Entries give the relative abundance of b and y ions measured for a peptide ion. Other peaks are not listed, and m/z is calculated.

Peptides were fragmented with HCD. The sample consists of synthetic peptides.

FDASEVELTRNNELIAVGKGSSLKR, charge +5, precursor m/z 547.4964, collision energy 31
175.119 19 y1
263.103 44 b2
334.140 12 b3
388.243 6 y7^2+
416.754 44 y8^2+
466.288 44 y9^2+
501.806 100 y10^2+
550.214 6 b5
558.348 56 y11^2+
614.890 12 y12^2+
615.022 19 y17^3+
647.383 31 y6
652.716 25 y18^3+
695.731 38 y19^3+
728.753 25 y20^3+
753.347 12 b13^2+
771.768 12 y21^3+
800.778 12 y22^3+
832.500 19 y8

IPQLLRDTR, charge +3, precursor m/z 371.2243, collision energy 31
175.119 7 y1
211.144 1 b2
276.167 100 y2
330.693 2 y5^2+
339.203 3 b3
387.235 16 y6^2+
391.194 3 y3
451.264 38 y7^2+
499.791 93 y8^2+

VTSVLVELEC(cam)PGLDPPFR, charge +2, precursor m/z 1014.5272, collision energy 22
175.119 3 y1
288.155 2 b3
387.224 5 b4
419.240 3 y3
500.308 17 b5
516.293 100 y4
599.376 15 b6
631.320 17 y5
728.419 12 b7
744.404 2 y6
801.425 3 y7
821.419 2 y14^2+
841.503 13 b8
898.478 61 y8
970.546 17 b9
1058.509 39 y9
1130.576 20 b10
1187.551 27 y10
1284.650 1 b12
1300.635 17 y11
1397.734 6 b13
1429.678 24 y12
1512.761 14 b14
1528.746 11 y13
1641.830 4 y14

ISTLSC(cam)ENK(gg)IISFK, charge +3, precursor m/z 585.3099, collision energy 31
147.113 33 y1
201.123 51 b2
294.181 31 y2
302.171 12 b3
381.213 100 y3
494.297 63 y4
607.381 35 y5
626.821 20 y9^2+
670.337 68 y10^2+
726.879 37 y11^2+
777.403 45 y12^2+
820.919 55 y13^2+
849.519 11 y6
963.562 22 y7
1092.605 26 y8
1147.541 7 b9
1252.635 15 y9
1260.625 9 b10
1339.667 27 y10